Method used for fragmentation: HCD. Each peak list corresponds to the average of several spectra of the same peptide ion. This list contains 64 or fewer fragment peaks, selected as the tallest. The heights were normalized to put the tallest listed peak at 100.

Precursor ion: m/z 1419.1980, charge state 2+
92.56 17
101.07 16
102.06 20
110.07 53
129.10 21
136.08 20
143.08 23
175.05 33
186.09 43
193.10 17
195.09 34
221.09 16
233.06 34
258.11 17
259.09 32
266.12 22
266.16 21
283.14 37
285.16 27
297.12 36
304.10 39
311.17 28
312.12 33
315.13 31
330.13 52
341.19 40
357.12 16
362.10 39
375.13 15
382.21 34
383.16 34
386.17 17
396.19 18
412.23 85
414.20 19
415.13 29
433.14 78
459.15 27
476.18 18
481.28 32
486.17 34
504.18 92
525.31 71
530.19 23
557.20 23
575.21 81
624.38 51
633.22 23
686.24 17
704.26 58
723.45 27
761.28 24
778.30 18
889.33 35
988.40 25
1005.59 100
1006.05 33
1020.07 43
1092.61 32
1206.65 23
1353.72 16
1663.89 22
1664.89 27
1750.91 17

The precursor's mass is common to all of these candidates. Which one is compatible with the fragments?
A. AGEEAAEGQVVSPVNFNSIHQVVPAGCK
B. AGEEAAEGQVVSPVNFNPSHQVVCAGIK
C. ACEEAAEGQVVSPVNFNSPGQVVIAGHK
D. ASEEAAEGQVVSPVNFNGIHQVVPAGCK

C
Compare the matched b and y ions: 1 for A, 1 for B, 20 for C and 0 for D.

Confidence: high, 99%
Explained peaks: 1005.59 is y10, 504.18 is b5, 412.23 is y4, 575.21 is b6, 433.14 is b4, 525.31 is y5, 704.26 is b7, 110.07 is imm. H, 330.13 is int. EEA, 624.38 is y6, 186.09 is int. GQ, 341.19 is y3, 362.10 is int. CEE, 304.10 is b3, 283.14 is int. PGQ, 297.12 is int. EGQ-H2O, 889.33 is b9, 233.06 is int. CE, 382.21 is int. PGQV, 195.09 is int. GH, 486.17 is b5-H2O, 175.05 is b2, 312.12 is int. EEA-H2O, 259.09 is int. EE, 481.28 is int. PGQVV, 1092.61 is y11, 315.13 is int. EGQ, 415.13 is b4-H2O, 311.17 is int. PVN, 1664.89 is y16 M+1, 723.45 is y7, 285.16 is int. GQV, 988.40 is b10, 761.28 is b8, 1206.65 is y12, 143.08 is int. AA, 557.20 is b6-H2O, 1663.89 is y16, 266.12 is int. AGH, 266.16 is y2-H2O, 129.10 is y1-H2O, 102.06 is imm. E, 414.20 is int. EGQV, 476.18 is a5, 1750.91 is y17, 386.17 is int. AEGQ, 686.24 is b7-H2O, 258.11 is int. AEG, 1353.72 is y13, 101.07 is imm. Q